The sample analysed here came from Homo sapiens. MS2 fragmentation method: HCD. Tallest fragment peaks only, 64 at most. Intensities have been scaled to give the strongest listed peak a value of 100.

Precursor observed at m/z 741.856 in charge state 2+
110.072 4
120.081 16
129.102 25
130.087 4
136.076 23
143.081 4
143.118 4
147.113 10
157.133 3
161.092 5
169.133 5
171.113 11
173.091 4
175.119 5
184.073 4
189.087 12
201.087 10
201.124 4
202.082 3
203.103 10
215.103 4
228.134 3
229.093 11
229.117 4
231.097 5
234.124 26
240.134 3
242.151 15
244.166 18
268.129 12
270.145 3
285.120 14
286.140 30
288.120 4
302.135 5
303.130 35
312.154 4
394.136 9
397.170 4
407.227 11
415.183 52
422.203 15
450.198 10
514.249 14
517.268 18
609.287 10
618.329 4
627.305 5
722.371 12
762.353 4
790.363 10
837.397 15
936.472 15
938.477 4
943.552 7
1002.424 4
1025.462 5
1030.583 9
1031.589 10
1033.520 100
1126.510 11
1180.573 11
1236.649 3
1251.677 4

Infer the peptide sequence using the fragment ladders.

Neutral mass 1481.697 Da (precursor m/z 741.856, 2+).

The y ions, taken from the C-terminus, build up from water plus a proton (19.018):
y1 147.113: +128.095 = K
y2 244.166: +97.053 = P
y3 407.227: +163.061 = Y
y5 609.287: +202.060 = possibly A + M, or D + S
y6 722.371: +113.084 = L/I
y7 837.397: +115.026 = D
y8 936.472: +99.075 = V
y9 1033.520: +97.048 = P
y10 1180.573: +147.053 = F
Step from the last y ion to MH+: 302.13 = a gap of unknown composition

b series, N-terminal end first, starting from the mass of a proton (1.007):
b2 189.087: +188.080 = possibly G + M, or S + T
b3 303.130: +114.043 = N
b4 450.198: +147.068 = F

Combined: <gap 188.080>NFPVDL<gap 202.060>YPK. These steps give only the mass of each gap. L = Leu or Ile.

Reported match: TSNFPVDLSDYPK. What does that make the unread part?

TS accounts for the 188.080 gap (calc. 188.080).
SD accounts for the 202.060 gap (calc. 202.059).
Calculated mass 1481.704 Da; observed 1481.697 Da.

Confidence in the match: confident
Fragment annotation:
- F immonium, 120.081
- y1-18, 129.102
- y1-17, 130.087
- Y immonium, 136.076
- y1, 147.113
- a2, 161.092
- int SN-18, 184.073
- b2, 189.087
- int LS, 201.124
- int SN, 202.082
- int VD, 215.103
- int DL, 229.117
- y2, 244.166
- b3-18, 285.120
- b3, 303.130
- int PVD, 312.154
- y3, 407.227
- a4, 422.203
- b4, 450.198
- y9^2, 517.268
- y5, 609.287
- y6, 722.371
- y7, 837.397
- y8, 936.472
- y9, 1033.520
- y10, 1180.573